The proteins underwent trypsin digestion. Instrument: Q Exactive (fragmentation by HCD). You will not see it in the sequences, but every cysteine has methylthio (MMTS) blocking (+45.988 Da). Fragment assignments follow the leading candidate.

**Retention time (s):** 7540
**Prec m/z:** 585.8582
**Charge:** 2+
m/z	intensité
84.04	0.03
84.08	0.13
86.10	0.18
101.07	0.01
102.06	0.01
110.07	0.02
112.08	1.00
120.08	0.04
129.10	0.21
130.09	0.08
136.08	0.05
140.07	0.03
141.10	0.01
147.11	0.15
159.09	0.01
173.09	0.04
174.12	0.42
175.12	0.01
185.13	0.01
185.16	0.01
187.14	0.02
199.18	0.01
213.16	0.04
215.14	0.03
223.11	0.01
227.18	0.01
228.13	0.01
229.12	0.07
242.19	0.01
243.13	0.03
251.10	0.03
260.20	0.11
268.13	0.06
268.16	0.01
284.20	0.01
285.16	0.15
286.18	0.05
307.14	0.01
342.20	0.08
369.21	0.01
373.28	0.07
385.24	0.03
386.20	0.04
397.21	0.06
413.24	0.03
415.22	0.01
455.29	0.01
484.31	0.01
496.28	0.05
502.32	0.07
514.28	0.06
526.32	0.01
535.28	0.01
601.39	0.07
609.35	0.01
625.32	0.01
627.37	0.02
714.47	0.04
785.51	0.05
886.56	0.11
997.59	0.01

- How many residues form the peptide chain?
  Residue count: 11.

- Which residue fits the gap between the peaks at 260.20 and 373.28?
  The residue matching the gap of 113.08 is leucine or isoleucine (L/I), residue mass 113.08.

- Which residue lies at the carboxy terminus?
  Residue: lysine (K).

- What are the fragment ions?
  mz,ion
84.04,imm. E-18
84.08,imm. K-17
86.10,imm. L/I
101.07,imm. Q
102.06,imm. E
129.10,y1-18
130.09,y1-17
147.11,y1
185.16,a2
213.16,b2
242.19,y2-18
260.20,y2
286.18,y5-17^2
342.20,b3
373.28,y3
386.20,internal-GQSL
413.24,internal-VELA
455.29,b4
526.32,b5

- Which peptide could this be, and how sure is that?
  1. LVELAGQSLLK (prob. 99%)

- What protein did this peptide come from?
  Melanoma antigen preferentially expressed in tumors (PRAME, P78395), residues 26 to 36.